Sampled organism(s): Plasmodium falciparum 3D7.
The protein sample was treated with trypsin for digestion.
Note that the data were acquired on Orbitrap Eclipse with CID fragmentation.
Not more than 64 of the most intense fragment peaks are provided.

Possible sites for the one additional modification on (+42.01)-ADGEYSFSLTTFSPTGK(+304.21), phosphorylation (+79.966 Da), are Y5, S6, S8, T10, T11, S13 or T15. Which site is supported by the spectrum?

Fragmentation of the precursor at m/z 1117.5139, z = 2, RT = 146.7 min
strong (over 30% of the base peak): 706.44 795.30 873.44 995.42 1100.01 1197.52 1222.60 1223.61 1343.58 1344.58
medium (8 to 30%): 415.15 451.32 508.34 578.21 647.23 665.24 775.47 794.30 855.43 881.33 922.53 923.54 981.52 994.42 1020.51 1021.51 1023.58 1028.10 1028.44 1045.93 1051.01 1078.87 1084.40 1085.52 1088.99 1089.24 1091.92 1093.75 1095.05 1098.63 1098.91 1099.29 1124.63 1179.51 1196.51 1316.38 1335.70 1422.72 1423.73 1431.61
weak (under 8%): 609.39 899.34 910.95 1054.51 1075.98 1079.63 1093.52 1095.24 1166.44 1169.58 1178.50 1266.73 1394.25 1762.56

The modification lies on S13, hence (+42.01)-ADGEYSFSLTTFS(+79.97)PTGK(+304.21). On the basis of y5 at 873.44 and y6 at 1020.51, the site that fits is S13, not T11. Compatible with y3 at 609.39 and y4 at 706.44: S13. Not compatible: T15. Placement on S13 fits y5 at 873.44 and y6 at 1020.51; placement on T10 does not.

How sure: 99%
Marked peaks: 451.32 [y1 +K(+304.21)], 508.34 [y2 +G], 609.39 [y3 +T], 706.44 [y4 +P], 873.44 [y5 +S(+79.97)], 1020.51 [y6 +F], 1222.60 [y8 +TT], 1422.72 [y10 +SL], 415.15 [b4], 578.21 [b5 +Y], 665.24 [b6 +S], 899.34 [b8 +FS], 775.47 [y5-H3PO4], 855.43 [y5-H2O], 922.53 [y6-H3PO4], 1023.58 [y7-H3PO4], 1124.63 [y8-H3PO4], 647.23 [b6-H2O], 794.30 [b7-H2O], 881.33 [b8-H2O], 994.42 [b9-H2O], 1196.51 [b11-H2O], 1343.58 [b12-H2O], 923.54 [y6-H3PO4 M+1], 1021.51 [y6 M+1], 1223.61 [y8 M+1]